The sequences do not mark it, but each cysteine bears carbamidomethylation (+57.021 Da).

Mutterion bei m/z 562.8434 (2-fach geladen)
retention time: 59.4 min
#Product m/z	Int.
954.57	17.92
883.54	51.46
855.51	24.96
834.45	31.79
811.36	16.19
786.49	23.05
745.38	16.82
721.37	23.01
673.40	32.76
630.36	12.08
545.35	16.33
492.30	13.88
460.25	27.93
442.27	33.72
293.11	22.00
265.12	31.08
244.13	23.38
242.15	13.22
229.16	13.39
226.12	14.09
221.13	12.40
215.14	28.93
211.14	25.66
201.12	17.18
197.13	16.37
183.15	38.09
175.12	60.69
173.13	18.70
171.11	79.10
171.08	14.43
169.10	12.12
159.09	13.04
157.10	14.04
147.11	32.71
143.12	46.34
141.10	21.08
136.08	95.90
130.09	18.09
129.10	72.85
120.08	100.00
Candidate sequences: {"VAAPLQTLGVR": "firm, 99%"}
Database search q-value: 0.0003
Protein: Protein BZZ1 (bzz1, A0ABP0BGY5)
Stretches of unproven order: V1-A2, Q6-V10
Matched peaks:
143.12 → a(2)
171.11 → b(2)
175.12 → y(1)
242.15 → b(3)
442.27 → y(8)(2+)
673.40 → y(6)
786.49 → y(7)
883.54 → y(8)
954.57 → y(9)

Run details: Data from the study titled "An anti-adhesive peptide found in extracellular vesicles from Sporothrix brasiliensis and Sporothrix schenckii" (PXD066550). Sample species: Sporothrix sp. For digestion, trypsin was used. The measurements used Orbitrap Exploris 480 as the mass spectrometer and HCD for fragmentation.